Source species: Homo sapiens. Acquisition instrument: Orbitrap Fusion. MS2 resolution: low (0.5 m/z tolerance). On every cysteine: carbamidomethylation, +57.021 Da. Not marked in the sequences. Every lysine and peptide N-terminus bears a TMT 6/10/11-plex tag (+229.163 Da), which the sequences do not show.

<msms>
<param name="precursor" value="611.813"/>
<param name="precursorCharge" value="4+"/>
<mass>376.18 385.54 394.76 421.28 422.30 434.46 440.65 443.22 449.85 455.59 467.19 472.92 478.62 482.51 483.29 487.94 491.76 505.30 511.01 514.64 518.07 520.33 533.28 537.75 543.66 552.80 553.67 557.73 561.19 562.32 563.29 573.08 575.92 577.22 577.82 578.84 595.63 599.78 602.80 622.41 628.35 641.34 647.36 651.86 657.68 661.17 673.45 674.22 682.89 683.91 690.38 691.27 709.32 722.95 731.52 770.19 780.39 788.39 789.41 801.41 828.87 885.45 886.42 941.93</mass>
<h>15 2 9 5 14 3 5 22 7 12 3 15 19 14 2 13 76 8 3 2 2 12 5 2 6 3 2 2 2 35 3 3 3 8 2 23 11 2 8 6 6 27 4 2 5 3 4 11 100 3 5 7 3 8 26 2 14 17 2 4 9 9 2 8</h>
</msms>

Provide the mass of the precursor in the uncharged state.
Result 2443.223 Da; calc: (m/z − 1.00728) × 4.

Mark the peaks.
376.18 y1 +K, 505.30 y2 +E, 562.32 y3 +G, 691.27 y4 +E, 788.39 y5 +P, 394.76 y5^2, 885.45 y6 +P, 443.22 y6^2, 491.76 y7^2 +P, 801.41 y12^2, 422.30 b6^2, 520.33 b8^2 +PV, 641.34 b10^2 +NQ, 941.93 b15^2, 533.28 y8-H3PO4^2, 682.89 b11-H3PO4^2, 722.95 b11-H2O^2, 731.52 b12-H3PO4^2, 780.39 b12^2 or b13-H3PO4^2, 828.87 b13^2 or b14-H3PO4^2, 563.29 y3+i, 789.41 y5+i, 886.42 y6+i

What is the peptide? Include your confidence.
{"QGANSRPVNQT[+79.9663]PPPEGEK": 0.99}

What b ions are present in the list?
b6, b8, b10 and b15.

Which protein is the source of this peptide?
Tumor necrosis factor receptor superfamily member 16 (NGFR, P08138), residues 283 to 300.

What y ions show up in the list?
y1, y2, y3, y4, y5, y6, y7 and y12.

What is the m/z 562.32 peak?
m/z 562.32 represents y3, namely the last 3 residues (GEK), charge 1+.